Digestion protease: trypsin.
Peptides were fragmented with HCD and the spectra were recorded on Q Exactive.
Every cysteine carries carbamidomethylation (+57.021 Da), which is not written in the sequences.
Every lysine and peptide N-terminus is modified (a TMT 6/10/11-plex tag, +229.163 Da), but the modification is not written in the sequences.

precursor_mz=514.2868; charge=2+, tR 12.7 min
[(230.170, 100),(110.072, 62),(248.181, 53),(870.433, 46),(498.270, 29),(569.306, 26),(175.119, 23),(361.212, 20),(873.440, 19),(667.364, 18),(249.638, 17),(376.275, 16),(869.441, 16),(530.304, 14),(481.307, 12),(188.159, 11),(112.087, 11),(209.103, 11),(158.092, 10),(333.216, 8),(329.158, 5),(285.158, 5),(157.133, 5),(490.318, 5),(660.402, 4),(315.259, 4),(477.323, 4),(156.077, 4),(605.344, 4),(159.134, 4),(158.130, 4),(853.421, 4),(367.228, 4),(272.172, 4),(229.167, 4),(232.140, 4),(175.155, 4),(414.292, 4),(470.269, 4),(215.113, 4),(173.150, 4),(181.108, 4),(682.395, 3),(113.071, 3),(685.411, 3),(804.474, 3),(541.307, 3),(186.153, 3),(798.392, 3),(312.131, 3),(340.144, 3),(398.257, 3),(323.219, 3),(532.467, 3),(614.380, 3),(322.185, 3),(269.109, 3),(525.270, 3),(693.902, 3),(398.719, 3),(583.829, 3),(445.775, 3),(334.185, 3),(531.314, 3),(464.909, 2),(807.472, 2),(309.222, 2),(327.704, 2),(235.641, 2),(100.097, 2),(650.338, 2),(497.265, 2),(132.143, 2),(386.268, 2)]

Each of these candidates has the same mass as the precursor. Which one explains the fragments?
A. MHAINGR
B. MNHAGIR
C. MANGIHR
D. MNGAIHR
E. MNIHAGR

Answer: A
Ion types: b and y; matched: 10 for A, 4 for B, 4 for C, 4 for D and 6 for E.

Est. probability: 98%
Peak annotations:
imm(H): 110.07
imm(R-NH3): 112.09
y1-NH3: 158.09
y1: 175.12
y2-NH3: 215.11
whole tag: 230.17
y2: 232.14
internal-ING: 285.16
internal-HAI: 322.19
y3-NH3: 329.16
a1: 333.22
y6^2+: 334.19
b1: 361.21
b5^2+: 398.72
b2: 498.27
y5: 530.30
a3: 541.31
b3: 569.31
y6-NH3: 650.34
y6: 667.36
b4: 682.40